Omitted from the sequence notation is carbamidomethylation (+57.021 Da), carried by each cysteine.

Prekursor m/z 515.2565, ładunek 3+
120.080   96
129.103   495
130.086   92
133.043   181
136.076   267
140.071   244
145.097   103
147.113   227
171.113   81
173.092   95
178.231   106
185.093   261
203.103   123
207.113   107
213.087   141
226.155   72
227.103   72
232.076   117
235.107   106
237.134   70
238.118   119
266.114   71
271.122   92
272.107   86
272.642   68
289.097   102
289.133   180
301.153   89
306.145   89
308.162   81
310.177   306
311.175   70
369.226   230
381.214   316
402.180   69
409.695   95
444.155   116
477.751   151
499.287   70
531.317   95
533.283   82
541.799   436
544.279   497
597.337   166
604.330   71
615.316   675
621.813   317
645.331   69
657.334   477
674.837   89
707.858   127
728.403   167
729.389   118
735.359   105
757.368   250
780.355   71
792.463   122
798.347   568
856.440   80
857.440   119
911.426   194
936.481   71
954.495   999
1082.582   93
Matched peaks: 147.113 (y1), 310.177 (y2), 381.214 (y3), 544.279 (y4), 272.642 (y4^2+), 615.316 (y5), 308.162 (y5^2+), 728.403 (y6), 857.440 (y7), 954.495 (y8), 477.751 (y8^2+), 1082.582 (y9), 541.799 (y9^2+), 621.813 (y10^2+), 657.334 (y11^2+), 707.858 (y12^2+), 129.103 (y1-18), 130.086 (y1-17), 936.481 (y8-18), 533.283 (y9-17^2+), 213.087 (b2-18), 444.155 (b4-18), 798.347 (b7-18), 911.426 (b8-18), 203.103 (a2), 145.097 (int. TA-28), 173.092 (int. TA), 207.113 (int. AY-28), 226.155 (int. KP), 227.103 (int. PE), 232.076 (int. AC), 235.107 (int. AY), 289.133 (int. CK), 306.145 (int. AYA), 645.331 (int. PEIAYA), 133.043 (immonium C(cam)), 136.076 (immonium Y)
Possible sequences:
* ETACKPEIAYAYK, probability 99%
PTMs: only the fixed ones
Formula: C69H106N16O22S
Theoretical neutral mass: 1542.7388 Da
Precursor mass error: +5.7 ppm
Matched intensity: 73%
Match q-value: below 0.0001
Neutral mass: 1542.748 Da
Residues whose order the peaks leave open: none

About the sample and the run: The proteins were cleaved with trypsin. Run on Orbitrap Fusion Lumos, fragmented with HCD.